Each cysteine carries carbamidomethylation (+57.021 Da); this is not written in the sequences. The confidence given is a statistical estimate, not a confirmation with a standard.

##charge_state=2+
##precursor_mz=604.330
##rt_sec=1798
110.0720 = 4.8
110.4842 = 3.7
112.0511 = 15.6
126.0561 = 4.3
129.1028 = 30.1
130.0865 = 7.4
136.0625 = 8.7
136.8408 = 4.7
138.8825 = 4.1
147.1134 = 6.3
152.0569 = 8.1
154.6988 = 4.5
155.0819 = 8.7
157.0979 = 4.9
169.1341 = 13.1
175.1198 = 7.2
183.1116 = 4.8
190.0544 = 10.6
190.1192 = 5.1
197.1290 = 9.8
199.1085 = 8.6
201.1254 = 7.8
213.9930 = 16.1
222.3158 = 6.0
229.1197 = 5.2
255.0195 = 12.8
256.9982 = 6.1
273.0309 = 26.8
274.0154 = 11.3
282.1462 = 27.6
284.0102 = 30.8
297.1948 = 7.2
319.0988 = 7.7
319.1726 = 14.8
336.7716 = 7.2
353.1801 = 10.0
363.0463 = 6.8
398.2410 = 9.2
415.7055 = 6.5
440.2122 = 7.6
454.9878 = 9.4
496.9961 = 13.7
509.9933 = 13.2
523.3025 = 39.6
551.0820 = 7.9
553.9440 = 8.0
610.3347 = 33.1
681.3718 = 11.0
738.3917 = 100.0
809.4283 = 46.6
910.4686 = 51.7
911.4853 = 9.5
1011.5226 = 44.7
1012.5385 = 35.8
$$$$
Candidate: VPTTAGASPGPPR (near certain)
Calculated monoisotopic mass: 1206.6357 Da | Intensity explained: 45% | Backbone bonds with an ion: 8 of 12 | Organism: Homo sapiens | Neutral mass: 1206.645 Da
Identified fragments:
internal-PG 155.0819
a2 169.1341
y1 175.1198
b2 197.1290
internal-PT 199.1085
y5 523.3025
y6 610.3347
y7 681.3718
y8 738.3917
y9 809.4283
y10 910.4686
y11 1011.5226

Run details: Organism of origin: Homo sapiens. Fragmentation type: HCD.